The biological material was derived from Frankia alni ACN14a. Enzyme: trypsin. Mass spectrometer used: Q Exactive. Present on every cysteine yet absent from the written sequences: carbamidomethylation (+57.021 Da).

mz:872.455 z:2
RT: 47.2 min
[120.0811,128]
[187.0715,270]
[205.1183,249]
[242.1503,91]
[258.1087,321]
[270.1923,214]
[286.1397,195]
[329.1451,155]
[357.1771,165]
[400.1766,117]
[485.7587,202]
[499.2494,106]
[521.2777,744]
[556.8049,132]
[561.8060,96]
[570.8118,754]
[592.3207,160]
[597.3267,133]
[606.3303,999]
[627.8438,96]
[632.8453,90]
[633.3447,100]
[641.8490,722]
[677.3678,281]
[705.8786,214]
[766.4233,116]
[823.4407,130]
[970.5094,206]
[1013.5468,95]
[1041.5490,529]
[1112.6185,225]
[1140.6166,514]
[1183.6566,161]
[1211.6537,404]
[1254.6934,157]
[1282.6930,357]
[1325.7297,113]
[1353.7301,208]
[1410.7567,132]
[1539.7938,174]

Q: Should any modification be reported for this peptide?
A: No, nothing to report.

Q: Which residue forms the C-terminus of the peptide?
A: Serine, i.e. S.

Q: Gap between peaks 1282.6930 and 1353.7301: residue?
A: Gap of 71.0371 observed, consistent with residue mass 71.0371 for alanine (A).

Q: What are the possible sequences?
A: RLPSGPSAGFAVAAAGEVS (confidence 99%)

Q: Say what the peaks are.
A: 120.0811 (imm F), 187.0715 (internal-GE), 205.1183 (y(2)), 242.1503 (internal-AVA), 258.1087 (internal-AGE), 270.1923 (b(2)), 286.1397 (internal-GEV), 329.1451 (internal-SGPS), 357.1771 (internal-AGEV), 485.7587 (b(10) 2+), 521.2777 (b(11) 2+), 561.8060 (b(12)-H2O 2+), 570.8118 (b(12) 2+), 597.3267 (b(13)-H2O 2+), 606.3303 (b(13) 2+), 632.8453 (b(14)-H2O 2+), 633.3447 (b(14)-H2O 2+ isotope), 641.8490 (b(14) 2+), 677.3678 (b(15) 2+), 705.8786 (b(16) 2+), 766.4233 (b(8)), 823.4407 (b(9)), 970.5094 (b(10)), 1013.5468 (a(11)), 1041.5490 (b(11)), 1112.6185 (a(12)), 1140.6166 (b(12)), 1183.6566 (a(13)), 1211.6537 (b(13)), 1254.6934 (a(14)), 1282.6930 (b(14)), 1325.7297 (a(15)), 1353.7301 (b(15)), 1410.7567 (b(16)), 1539.7938 (b(17))

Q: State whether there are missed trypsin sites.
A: 1 left uncut: after R1.